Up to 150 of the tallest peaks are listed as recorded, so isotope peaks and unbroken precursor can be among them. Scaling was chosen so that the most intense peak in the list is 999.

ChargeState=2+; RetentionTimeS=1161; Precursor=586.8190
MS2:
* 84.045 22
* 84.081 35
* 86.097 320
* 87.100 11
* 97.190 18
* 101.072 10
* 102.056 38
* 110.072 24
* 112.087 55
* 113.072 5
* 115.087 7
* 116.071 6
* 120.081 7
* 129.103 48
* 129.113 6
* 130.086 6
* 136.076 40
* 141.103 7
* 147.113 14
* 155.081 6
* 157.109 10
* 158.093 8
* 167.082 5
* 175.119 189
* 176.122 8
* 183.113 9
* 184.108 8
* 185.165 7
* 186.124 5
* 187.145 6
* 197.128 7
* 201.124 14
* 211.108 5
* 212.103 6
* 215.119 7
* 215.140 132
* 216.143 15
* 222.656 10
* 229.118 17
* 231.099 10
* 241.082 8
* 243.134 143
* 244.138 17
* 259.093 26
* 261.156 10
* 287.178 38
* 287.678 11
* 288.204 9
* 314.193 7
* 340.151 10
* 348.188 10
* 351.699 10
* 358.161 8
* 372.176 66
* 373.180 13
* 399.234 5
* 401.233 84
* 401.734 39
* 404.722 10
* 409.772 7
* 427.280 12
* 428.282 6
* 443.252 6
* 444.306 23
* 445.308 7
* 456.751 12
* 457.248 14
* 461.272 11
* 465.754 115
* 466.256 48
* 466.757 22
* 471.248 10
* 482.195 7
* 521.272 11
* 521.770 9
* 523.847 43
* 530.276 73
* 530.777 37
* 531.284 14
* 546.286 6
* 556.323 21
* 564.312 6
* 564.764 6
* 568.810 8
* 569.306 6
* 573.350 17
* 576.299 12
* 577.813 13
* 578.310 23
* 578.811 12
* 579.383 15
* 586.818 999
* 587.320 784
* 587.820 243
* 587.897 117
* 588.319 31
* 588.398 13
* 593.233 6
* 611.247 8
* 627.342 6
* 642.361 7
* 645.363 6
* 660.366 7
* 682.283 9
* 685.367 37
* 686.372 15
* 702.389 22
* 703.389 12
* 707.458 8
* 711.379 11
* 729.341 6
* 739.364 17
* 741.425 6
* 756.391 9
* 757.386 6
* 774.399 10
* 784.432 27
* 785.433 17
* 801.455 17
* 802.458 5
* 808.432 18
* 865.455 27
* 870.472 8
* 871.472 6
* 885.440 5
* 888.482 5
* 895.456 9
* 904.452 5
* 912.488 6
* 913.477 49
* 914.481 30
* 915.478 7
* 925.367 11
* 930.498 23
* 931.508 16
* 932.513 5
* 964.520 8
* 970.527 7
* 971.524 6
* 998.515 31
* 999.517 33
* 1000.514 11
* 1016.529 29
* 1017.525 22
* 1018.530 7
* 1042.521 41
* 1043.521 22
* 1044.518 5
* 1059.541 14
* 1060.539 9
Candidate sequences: {"IEIEDELRR": "60%", "anything else": "40%"}
Observed mass: 1171.623 Da
Fragment ions:
- immonium E-H2O, 84.045
- immonium L/I, 86.097
- immonium L/I iso1, 87.100
- immonium E, 102.056
- immonium R-NH3, 112.087
- immonium R, 129.113
- y1-H2O, 157.109
- y1-NH3, 158.093
- y1, 175.119
- y1 iso1, 176.122
- a2, 215.140
- a2 iso1, 216.143
- b2, 243.134
- b2 iso1, 244.138
- y4^2, 287.178
- y4^2 iso1, 287.678
- y2-NH3, 314.193
- internal-IED-H2O, 340.151
- internal-IED, 358.161
- internal-EIE, 372.176
- internal-EIE iso1, 373.180
- internal-ELR, 399.234
- y3-NH3, 427.280
- y3-NH3 iso1, 428.282
- y3, 444.306
- y3 iso1, 445.308
- y7-H2O^2, 456.751
- y7^2, 465.754
- y7^2 iso1, 466.256
- y7^2 iso2, 466.757
- y8-H2O^2, 521.272
- y8-H2O^2 iso1, 521.770
- y8^2, 530.276
- y8^2 iso1, 530.777
- y4-NH3, 556.323
- y4, 573.350
- p-H2O^2, 577.813
- p-NH3^2, 578.310
- p-NH3^2 iso1, 578.811
- p^2, 586.818
- p^2 iso1, 587.320
- p^2 iso2, 587.820
- p^2 iso3, 588.319
- y7-H2O, 912.488
- y7-NH3, 913.477
- y7-NH3 iso1, 914.481
- y7-NH3 iso2, 915.478
- y7, 930.498
- y7 iso1, 931.508
- y7 iso2, 932.513
- a8, 970.527
- a8 iso1, 971.524
- b8, 998.515
- b8 iso1, 999.517
- b8 iso2, 1000.514
- y8-NH3, 1042.521
- y8-NH3 iso1, 1043.521
- y8-NH3 iso2, 1044.518
- y8, 1059.541
- y8 iso1, 1060.539

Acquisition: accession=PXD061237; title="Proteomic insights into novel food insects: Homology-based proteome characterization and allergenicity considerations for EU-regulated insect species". The sample: material: dried whole insect powder. Proteolytic enzyme: trypsin. Recorded on Q Exactive HF.